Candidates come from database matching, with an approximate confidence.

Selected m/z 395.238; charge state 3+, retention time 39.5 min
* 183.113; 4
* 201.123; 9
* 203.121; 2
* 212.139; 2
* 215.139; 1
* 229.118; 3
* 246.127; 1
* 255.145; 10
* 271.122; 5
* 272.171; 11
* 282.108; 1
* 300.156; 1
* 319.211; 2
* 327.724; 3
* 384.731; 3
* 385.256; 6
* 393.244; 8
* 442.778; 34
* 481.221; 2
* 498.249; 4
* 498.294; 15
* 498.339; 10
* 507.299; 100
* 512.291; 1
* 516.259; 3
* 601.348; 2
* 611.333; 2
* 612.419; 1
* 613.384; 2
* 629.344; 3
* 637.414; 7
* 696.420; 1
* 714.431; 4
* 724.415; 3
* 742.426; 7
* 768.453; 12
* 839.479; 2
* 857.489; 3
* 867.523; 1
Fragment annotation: y2 272.171; y3 385.256; y4 498.339; y5²⁺ 327.724; y6²⁺ 393.244; y7²⁺ 442.778; y8²⁺ 507.299; b3 300.156; y2-NH3 255.145; y5-NH3 637.414; y5-NH3²⁺ 319.211; y6-NH3 768.453; y6-NH3²⁺ 384.731; y7-NH3 867.523; y8-H2O²⁺ 498.294; int(EV-CO) 201.123; int(EV) 229.118; int(EVMR) 516.259
Candidate: GLEVMRILPR
Est. probability: 0.99
Could also be: -
Modifications: none; Molecular formula: C52H94N16O13S; Monoisotopic mass: 1182.6907 Da; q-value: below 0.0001; Source protein: NADH-ubiquinone oxidoreductase 78 kDa subunit, mitochondrial (CTHT_0005960, G0RYA1); Location: 279-288; Organism: Chaetomium thermophilum; Precursor neutral mass: 1182.692 Da; Residues whose order the peaks leave open: G1-L2, P9-R10

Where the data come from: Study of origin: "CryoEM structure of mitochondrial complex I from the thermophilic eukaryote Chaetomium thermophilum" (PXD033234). The material is from Thermochaetoides thermophila. Conditions of this sample: material: purified mitochondrial complex I. Proteins were subjected to digestion with trypsin. Instrument: Orbitrap Fusion Lumos, HCD.